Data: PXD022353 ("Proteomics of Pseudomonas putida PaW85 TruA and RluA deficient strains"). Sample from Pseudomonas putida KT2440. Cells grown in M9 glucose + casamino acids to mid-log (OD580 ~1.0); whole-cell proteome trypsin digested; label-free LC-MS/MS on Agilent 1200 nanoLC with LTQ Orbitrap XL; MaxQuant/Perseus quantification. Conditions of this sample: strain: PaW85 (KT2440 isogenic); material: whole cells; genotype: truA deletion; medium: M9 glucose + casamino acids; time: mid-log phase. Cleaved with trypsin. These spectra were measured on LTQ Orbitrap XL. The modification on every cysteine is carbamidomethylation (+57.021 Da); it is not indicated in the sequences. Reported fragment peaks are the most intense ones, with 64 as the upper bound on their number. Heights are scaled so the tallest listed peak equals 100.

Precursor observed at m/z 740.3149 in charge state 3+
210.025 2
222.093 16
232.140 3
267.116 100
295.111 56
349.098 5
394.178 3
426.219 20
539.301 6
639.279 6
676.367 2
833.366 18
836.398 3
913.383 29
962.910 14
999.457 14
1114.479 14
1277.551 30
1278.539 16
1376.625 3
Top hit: MYVCGMTVYDYCHLGHGR
Certainty: secure
Molecular formula: C95H139N27O27S4 | Calculated monoisotopic mass: 2217.9217 Da | Precursor error: +0.5 ppm | Intensity explained: 90% | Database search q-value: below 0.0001 | From protein: Cysteine--tRNA ligase (cysS, Q88IU4) | Protein's organism: Pseudomonas putida | Stretches of unproven order: M1-Y2, G5-T7, G15-H16, G17-R18
Identified fragments:
232.140  y2
426.219  y4
539.301  y5
676.367  y6
836.398  y7
999.457  y8
1114.479  y9
1277.551  y10
639.279  y10++
1376.625  y11
833.366  y14++
913.383  y15++
962.910  y16++
295.111  b2
394.178  b3
267.116  a2
349.098  CGM internal